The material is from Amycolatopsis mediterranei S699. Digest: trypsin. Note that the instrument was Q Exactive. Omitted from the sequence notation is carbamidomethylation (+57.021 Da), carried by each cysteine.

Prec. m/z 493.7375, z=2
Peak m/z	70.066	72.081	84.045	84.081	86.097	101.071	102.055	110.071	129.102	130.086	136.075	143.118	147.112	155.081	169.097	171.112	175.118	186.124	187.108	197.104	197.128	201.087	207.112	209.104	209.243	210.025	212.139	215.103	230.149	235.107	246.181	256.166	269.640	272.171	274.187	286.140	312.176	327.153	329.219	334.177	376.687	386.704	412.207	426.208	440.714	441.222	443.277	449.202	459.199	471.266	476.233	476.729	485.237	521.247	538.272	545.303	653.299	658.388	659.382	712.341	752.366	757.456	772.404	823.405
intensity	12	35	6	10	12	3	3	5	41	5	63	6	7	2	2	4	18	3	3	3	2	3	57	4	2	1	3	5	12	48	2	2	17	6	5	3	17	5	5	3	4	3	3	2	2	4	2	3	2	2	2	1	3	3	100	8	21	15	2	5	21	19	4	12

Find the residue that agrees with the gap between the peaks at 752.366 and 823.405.
A residue mass of 71.037, that of alanine (A), matches the observed gap of 71.039.

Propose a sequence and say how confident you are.
  YAVDPEHR | almost certain, 99%

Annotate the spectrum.
y4 at 538.272 | Imm-Y at 136.075 | a2 at 207.112 | b2 at 235.107 | Imm-V at 72.081 | y5 at 653.299 | y6 at 752.366 | y1 at 175.118 | y2 at 312.176 | y4^2 at 269.640 | Imm-P at 70.066 | y7 at 823.405 | int AV-CO at 143.118 | Imm-E-H2O at 84.045 | int VD at 215.103 | y5^2 at 327.153 | Imm-H at 110.071 | y6^2 at 376.687 | int AV at 171.112 | y3 at 441.222 | b4 at 449.202 | int VD-CO at 187.108 | y7^2 at 412.207 | int AVD at 286.140 | y4-NH3 at 521.247 | b3 at 334.177 | Imm-E at 102.055

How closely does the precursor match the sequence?
Against the calculated m/z of 493.7381, the error is -1.3 ppm.

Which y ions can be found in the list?
y1, y2, y3, y4, y5, y6 and y7.

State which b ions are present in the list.
b2, b3 and b4.